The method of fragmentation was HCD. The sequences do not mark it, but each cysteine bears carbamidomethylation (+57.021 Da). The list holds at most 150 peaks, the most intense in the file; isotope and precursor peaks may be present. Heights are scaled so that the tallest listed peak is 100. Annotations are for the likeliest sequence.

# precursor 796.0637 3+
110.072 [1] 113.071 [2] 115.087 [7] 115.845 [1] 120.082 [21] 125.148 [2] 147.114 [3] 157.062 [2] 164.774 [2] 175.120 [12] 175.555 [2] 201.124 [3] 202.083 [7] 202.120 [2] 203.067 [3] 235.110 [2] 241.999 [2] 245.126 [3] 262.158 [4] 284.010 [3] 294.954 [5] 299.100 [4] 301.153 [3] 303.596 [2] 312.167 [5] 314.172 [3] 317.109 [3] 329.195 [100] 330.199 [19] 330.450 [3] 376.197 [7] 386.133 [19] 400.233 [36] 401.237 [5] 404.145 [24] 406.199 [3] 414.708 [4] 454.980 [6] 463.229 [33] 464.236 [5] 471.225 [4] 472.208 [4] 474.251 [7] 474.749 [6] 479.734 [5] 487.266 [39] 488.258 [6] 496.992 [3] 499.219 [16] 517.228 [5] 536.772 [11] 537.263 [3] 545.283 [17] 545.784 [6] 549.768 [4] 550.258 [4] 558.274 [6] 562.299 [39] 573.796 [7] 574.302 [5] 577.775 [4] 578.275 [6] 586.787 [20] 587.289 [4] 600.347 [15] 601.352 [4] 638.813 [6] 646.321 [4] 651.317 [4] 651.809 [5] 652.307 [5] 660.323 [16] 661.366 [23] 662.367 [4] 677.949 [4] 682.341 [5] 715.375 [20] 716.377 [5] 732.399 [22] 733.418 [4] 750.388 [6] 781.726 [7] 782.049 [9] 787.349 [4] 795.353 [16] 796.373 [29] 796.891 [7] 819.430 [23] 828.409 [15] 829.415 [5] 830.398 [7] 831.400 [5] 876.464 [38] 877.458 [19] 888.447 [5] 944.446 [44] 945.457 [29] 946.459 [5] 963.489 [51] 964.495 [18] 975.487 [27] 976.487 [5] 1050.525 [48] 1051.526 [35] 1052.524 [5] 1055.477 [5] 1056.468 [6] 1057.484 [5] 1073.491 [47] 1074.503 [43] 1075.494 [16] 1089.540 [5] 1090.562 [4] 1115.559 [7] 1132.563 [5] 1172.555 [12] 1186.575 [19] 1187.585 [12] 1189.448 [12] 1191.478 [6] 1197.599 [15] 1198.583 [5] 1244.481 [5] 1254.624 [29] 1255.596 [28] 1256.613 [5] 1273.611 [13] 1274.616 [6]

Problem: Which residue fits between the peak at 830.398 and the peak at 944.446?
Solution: Gap of 114.048 observed, consistent with residue mass 114.043 for asparagine (N).

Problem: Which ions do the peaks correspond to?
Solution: y1 +R at 175.120, y3 +PG at 329.195, y4 +A at 400.233, y5 +S at 487.266, y6 +L at 600.347, y7 +D at 715.375, y8 +D at 830.398, y9 +N at 944.446, y10 +E at 1073.491, y11 +L at 1186.575, y12 +S at 1273.611, y3-NH3 at 312.167, y10-H2O at 1055.477, y10-NH3 at 1056.468, y12-H2O at 1255.596, a2 at 202.120, internal DSN-H2O at 299.100, internal DSN at 317.109, internal DSNS at 404.145, internal LEND at 472.208, y3 isotope at 330.199, y4 isotope at 401.237, y6 isotope at 601.352, y7 isotope at 716.377, y8 isotope at 831.400, y9 isotope at 945.457, y9 2nd isotope at 946.459, y10 isotope at 1074.503, y11 isotope at 1187.585, y12 isotope at 1274.616

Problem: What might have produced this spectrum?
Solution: QTVRKALDSNSLENDDLSAPGR, fairly high, 90%

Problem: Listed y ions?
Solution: y1, y3, y4, y5, y6, y7, y8, y9, y10, y11 and y12.

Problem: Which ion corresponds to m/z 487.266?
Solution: Assignment for m/z 487.266: y5, i.e. the last 5 residues (SAPGR), charge 1+.

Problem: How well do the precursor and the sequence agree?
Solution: The m/z calculates to 796.0701, so the error is -8.0 ppm.

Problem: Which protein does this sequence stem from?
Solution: Leucine-rich repeat flightless-interacting protein 1 (LRRFIP1, Q32MZ4), residues 758 to 779.